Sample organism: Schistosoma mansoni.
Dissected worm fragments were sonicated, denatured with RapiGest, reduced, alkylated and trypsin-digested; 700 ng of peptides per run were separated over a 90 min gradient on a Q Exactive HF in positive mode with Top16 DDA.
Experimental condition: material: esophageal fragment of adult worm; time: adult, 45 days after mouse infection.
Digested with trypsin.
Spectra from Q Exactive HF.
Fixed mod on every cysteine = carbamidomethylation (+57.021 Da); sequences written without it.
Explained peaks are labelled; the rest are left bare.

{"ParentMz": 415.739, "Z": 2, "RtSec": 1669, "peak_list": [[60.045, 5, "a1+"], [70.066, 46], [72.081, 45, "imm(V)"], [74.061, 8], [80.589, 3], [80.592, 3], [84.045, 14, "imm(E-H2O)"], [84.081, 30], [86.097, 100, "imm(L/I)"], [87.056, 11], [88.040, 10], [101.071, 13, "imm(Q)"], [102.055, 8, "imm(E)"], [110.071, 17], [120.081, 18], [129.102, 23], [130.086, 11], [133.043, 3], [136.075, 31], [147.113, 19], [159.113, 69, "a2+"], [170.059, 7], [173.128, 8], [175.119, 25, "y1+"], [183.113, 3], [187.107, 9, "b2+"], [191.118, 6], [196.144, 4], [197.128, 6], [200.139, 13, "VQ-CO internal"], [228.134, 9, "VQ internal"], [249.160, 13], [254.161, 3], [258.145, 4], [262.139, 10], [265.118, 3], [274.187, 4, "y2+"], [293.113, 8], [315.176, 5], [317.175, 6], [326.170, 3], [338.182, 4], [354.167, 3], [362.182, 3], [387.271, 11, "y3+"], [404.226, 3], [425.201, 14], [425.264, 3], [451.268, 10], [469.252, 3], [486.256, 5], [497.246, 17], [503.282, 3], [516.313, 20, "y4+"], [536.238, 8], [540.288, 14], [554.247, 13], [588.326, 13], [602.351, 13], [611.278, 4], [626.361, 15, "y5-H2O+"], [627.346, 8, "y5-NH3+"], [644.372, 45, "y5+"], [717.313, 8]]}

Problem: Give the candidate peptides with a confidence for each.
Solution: SVQEIVR
Estimated confidence: confident, 99%

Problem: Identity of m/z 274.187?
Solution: m/z 274.187, ion y2+, the last 2 residues (VR), charge 1+.